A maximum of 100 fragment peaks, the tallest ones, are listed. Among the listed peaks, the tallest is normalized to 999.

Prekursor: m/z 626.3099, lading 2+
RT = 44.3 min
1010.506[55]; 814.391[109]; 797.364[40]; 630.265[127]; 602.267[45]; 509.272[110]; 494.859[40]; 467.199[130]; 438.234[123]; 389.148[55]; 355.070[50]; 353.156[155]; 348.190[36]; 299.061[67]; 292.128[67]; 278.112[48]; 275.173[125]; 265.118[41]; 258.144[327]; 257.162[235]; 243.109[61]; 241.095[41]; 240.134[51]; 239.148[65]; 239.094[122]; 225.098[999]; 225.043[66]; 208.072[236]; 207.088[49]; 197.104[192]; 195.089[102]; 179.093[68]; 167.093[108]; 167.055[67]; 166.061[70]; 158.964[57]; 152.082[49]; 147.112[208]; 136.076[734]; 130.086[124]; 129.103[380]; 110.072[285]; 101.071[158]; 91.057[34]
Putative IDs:
1. SHQNYIAYQK	firm
Precursor mass error: +0.7 ppm
Bond coverage: 8 of 9
Protein's organism: Homo sapiens
Measured neutral mass: 1250.605 Da
Specificity: one end was not made by the enzyme
Residues whose order the peaks leave open: S1-H2
Fragment annotation: 225.10 (b2), 136.08 (immonium Y), 129.10 (y1-H2O), 258.14 (y2-NH3), 110.07 (immonium H), 257.16 (y2-H2O), 147.11 (y1), 197.10 (a2), 101.07 (immonium Q), 353.16 (b3), 467.20 (b4), 630.27 (b5), 275.17 (y2), 130.09 (y1-NH3), 438.23 (y3), 509.27 (y4), 814.39 (b7), 292.13 (internal YQ), 243.11 (internal QN), 1010.51 (y8-NH3), 207.09 (b2-H2O), 278.11 (internal NY), 602.27 (a5), 797.36 (b7-NH3), 348.19 (internal YIA)

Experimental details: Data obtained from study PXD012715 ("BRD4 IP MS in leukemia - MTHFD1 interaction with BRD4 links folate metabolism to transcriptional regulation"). The origin of the sample is Homo sapiens. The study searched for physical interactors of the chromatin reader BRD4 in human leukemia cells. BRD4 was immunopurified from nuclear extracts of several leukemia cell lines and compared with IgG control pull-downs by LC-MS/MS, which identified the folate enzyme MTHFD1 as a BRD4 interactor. Nuclear extracts immunopurified with anti-BRD4 or IgG resin; on-bead Lys-C/glycine protease digest, reduction, alkylation, trypsin digestion; nanoLC (UltiMate 3000 RSLC) Q Exactive, data-dependent top-12 HCD. Cleavage enzyme: trypsin. Run on Q Exactive, fragmented with HCD.